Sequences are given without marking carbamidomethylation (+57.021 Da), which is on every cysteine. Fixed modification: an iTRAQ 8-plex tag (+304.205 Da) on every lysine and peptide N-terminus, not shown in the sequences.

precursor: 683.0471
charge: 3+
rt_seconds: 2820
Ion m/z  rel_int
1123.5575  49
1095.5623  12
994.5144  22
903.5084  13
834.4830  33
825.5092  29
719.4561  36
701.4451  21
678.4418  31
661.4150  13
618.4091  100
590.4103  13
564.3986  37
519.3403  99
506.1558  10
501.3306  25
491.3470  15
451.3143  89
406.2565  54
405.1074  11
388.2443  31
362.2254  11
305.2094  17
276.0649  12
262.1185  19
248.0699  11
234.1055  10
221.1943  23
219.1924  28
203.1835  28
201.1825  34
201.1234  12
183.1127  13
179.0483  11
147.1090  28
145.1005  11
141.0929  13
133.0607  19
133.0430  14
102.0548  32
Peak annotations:
451.31 y1 +K
564.40 y2 +L
678.44 y3 +N
825.51 y4 +F
406.26 b1 +T
519.34 b2 +I
618.41 b3 +V
719.46 b4 +T
834.48 b5 +N(deam)
994.51 b6 +C
1123.56 b7 +E
661.42 y3-NH3
501.33 b2-H2O
701.45 b4-H2O
491.35 a2
590.41 a3
1095.56 a7
183.11 int. VT-H2O
201.12 int. VT
248.07 int. N(deam)C-CO
262.12 int. FN
276.06 int. N(deam)C
405.11 int. N(deam)CE
506.16 int. TN(deam)CE
102.05 imm(E)
133.04 imm(C(cam))
305.21 whole tag
Peptide matches:
1. TIVTN(deam)CEVFNLK [99%]
Elemental formula: C77[13C]14H151N21[15N]2O27S | Share of listed intensity explained: 76% | Bond coverage: 11 of 11 | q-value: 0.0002

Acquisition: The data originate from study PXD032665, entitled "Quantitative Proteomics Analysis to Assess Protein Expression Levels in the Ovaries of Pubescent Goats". The sample analysed here came from Capra hircus. Sample conditions: strain: Anhui white goat; material: ovary; itraq mix: prepubertal and pubertal ovaries. Proteolysis was carried out with trypsin. Acquisition instrument: Q Exactive HF.